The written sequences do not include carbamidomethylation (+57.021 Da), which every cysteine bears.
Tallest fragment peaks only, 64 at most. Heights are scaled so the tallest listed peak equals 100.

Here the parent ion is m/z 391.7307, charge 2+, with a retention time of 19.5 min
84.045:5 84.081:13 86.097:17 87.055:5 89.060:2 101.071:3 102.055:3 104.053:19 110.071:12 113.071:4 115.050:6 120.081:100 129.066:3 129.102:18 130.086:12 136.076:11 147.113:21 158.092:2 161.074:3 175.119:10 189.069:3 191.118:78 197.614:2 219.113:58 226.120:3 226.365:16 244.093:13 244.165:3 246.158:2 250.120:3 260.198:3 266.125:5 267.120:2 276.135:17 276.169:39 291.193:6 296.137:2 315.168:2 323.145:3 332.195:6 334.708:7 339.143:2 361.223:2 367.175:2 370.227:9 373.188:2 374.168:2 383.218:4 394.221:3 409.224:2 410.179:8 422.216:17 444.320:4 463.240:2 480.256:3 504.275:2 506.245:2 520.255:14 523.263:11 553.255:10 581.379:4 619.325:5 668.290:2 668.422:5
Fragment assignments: 147.113 (y1), 260.198 (y2), 444.320 (y4), 581.379 (y5), 291.193 (y5^2), 334.708 (y6^2), 115.050 (b1), 339.143 (b3), 410.179 (b4), 523.263 (b5), 129.102 (y1-18), 130.086 (y1-17), 87.055 (a1), 383.218 (precursor-17^2), 84.081 (immonium K-17), 86.097 (immonium L/I), 110.071 (immonium H)
Top candidate: [+43.0058]-ASHALIK (leaning, 80%) or something unlisted (doubtful, 20%)

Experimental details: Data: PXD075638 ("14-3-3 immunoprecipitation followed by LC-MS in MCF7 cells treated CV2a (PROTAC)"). The sample analysed here came from Homo sapiens. The study tests whether a molecular glue-based PROTAC (CV2a), linking a 14-3-3/ERα stabilizer to a VHL ligand, stabilizes the 14-3-3/ERα complex in cells. MCF7 cells were treated with vehicle (DMSO) or 10 µM CV2a for 6 or 24 h, and endogenous 14-3-3 was immunoprecipitated and its interactors were profiled by label-free LC-MS/MS. For digestion, trypsin was used. Setup: Orbitrap Exploris 480, HCD.